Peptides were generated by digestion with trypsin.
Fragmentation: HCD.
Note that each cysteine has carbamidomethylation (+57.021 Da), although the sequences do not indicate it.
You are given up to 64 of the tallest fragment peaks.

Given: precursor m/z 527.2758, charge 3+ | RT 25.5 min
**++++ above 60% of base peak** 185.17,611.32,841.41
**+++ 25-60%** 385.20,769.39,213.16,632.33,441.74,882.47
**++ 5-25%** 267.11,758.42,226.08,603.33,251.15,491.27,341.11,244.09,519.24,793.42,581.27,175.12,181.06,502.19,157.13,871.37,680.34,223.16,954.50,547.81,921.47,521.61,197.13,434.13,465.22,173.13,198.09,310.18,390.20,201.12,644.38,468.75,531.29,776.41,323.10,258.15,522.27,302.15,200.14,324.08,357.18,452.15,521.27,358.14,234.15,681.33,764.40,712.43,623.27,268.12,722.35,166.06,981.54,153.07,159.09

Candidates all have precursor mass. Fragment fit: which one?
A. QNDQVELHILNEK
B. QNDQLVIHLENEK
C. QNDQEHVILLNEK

Answer: B
Matches among the b and y ions: 3 for A, 12 for B and 3 for C.

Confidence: 99%
Annotated peaks:
* 390.20 = y3
* 519.24 = y4
* 632.33 = y5
* 769.39 = y6
* 385.20 = y6++
* 882.47 = y7
* 441.74 = y7++
* 981.54 = y8
* 491.27 = y8++
* 547.81 = y9++
* 358.14 = b3
* 531.29 = b9++
* 258.15 = y2-H2O
* 603.33 = y10-NH3++
* 226.08 = b2-NH3
* 341.11 = b3-NH3
* 581.27 = b5-H2O
* 680.34 = b6-H2O
* 681.33 = b6-NH3
* 793.42 = b7-H2O
* 521.27 = precursor-H2O+++
* 357.18 = internal DQL
* 521.61 = precursor-H2O+++ iso1